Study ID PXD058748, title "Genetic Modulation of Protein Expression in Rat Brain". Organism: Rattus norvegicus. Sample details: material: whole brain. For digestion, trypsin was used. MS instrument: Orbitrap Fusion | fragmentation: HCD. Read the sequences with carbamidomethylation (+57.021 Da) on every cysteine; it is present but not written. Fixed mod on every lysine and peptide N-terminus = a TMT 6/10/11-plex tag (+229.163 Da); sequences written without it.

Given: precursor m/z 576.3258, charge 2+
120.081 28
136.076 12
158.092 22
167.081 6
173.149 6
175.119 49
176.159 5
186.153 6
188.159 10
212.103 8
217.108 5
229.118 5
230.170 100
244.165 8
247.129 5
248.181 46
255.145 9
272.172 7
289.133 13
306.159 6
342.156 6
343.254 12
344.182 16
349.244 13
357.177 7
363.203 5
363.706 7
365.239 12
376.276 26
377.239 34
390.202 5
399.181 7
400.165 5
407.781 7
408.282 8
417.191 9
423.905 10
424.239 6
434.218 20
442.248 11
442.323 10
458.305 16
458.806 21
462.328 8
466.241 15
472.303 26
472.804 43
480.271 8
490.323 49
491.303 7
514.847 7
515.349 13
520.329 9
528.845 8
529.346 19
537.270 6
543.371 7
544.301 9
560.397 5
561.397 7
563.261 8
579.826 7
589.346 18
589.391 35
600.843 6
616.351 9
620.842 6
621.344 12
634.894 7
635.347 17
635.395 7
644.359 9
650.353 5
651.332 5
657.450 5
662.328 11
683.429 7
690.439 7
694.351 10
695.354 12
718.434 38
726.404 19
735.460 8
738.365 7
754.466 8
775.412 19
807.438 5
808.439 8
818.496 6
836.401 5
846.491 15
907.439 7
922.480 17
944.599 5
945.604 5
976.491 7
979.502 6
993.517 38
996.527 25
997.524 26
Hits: {"FLVEQMR": 0.99}
Error: -0.1 ppm
Bonds covered: 6 of 6
Stretches of unproven order: none
Ion assignments: 120.081 -> immonium F, 158.092 -> y(1)-NH3+, 175.119 -> y(1)+, 230.170 -> cleaved tag, 289.133 -> y(2)-NH3+, 306.159 -> y(2)+, 349.244 -> a(1)+, 357.177 -> internal-VEQ, 377.239 -> b(1)+, 417.191 -> y(3)-NH3+, 434.218 -> y(3)+, 462.328 -> a(2)+, 490.323 -> b(2)+, 561.397 -> a(3)+, 563.261 -> y(4)+, 589.391 -> b(3)+, 662.328 -> y(5)+, 690.439 -> a(4)+, 718.434 -> b(4)+, 775.412 -> y(6)+, 818.496 -> a(5)+, 846.491 -> b(5)+